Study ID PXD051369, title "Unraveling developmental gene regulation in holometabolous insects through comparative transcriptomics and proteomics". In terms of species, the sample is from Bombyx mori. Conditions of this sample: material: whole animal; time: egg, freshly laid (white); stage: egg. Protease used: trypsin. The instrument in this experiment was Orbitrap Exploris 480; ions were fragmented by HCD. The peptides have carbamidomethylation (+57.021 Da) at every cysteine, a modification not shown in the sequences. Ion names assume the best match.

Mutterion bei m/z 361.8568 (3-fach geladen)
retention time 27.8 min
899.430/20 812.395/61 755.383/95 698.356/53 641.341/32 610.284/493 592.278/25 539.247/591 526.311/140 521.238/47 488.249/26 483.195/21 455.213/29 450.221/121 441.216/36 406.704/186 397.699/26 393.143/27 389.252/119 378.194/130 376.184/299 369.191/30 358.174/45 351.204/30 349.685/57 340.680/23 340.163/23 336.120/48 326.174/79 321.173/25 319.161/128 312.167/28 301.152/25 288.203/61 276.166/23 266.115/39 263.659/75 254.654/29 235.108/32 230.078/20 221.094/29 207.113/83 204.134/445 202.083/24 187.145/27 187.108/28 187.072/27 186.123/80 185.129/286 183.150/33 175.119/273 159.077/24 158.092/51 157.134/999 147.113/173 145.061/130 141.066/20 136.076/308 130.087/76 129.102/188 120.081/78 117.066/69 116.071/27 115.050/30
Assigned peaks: {"y1 +R": 175.12, "y2 +L": 288.20, "y3 +T": 389.25, "y4 +H": 526.31, "y4²⁺": 263.66, "y5 +D": 641.34, "y5²⁺": 321.17, "y6 +G": 698.36, "y6²⁺": 349.69, "y7 +G": 755.38, "y7²⁺": 378.19, "y8 +G": 812.40, "y8²⁺": 406.70, "y9 +S": 899.43, "y9²⁺": 450.22, "b2 +AL": 185.13, "y1-NH3": 158.09, "y3-H2O²⁺": 186.12, "y4-H2O²⁺": 254.65, "y5-H2O²⁺": 312.17, "y6-H2O²⁺": 340.68, "y7-H2O²⁺": 369.19, "y8-H2O²⁺": 397.70, "y9-H2O²⁺": 441.22, "a2": 157.13, "internal GG": 115.05, "internal SG-CO": 117.07, "internal SG": 145.06, "internal SGG": 202.08, "internal GGD": 230.08}
Peptide call: ALSGGGDHTLR (99%)
Elemental formula: C44H74N16O16
Calculated monoisotopic mass: 1082.5469 Da
Explained intensity: 48%
Cleavages seen: 9 of 10
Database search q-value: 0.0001
Protein match: Gem-associated protein 5 (A0A8R2DLY2)
Residues: 821-831